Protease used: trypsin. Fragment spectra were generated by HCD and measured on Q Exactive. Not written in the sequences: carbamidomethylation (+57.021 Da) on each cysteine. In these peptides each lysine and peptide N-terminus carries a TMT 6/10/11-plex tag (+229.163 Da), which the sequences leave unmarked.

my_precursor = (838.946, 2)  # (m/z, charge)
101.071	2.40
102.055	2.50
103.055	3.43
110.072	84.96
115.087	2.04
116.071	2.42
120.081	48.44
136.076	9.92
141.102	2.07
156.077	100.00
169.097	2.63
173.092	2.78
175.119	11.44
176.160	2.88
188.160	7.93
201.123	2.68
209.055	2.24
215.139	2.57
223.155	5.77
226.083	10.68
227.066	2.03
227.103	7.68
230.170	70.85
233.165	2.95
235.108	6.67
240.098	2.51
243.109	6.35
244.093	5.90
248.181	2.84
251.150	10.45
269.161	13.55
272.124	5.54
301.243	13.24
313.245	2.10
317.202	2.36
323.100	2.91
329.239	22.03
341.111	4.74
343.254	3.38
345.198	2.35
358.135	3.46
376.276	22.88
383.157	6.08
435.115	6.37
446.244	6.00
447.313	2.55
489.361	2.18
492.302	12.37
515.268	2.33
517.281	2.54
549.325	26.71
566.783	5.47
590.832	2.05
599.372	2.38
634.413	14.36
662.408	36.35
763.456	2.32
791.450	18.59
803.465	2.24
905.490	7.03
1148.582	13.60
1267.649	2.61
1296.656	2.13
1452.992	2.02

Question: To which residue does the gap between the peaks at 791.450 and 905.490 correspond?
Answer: Taking the difference yields 114.040, in agreement with asparagine (N), residue mass 114.043.

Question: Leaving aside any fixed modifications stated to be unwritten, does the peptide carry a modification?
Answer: None.

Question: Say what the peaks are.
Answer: {"156.077": "y1+ +H", "269.161": "y2+ +L", "329.239": "b1+ +V", "492.302": "b2+ +Y", "549.325": "b3+ +G", "662.408": "b4+ +I", "791.450": "b5+ +E", "905.490": "b6+ +N", "1148.582": "b8+ +QD", "251.150": "y2-H2O+", "301.243": "a1+", "634.413": "a4+", "763.456": "a5+", "226.083": "int EN-H2O", "243.109": "int NQ", "244.093": "int EN", "358.135": "int NQD", "101.071": "imm Q", "102.055": "imm E", "110.072": "imm H", "120.081": "imm F", "136.076": "imm Y", "230.170": "intact tag"}

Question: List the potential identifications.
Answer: VYGIENQDFLLH
Probability correct: 0.99

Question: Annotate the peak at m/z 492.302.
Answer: The identity of the m/z 492.302 peak is b2+: the first 2 residues (VY), charge 1+.

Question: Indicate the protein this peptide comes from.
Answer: Ryanodine receptor 1 (Ryr1, E9PZQ0), residues 2510 to 2521.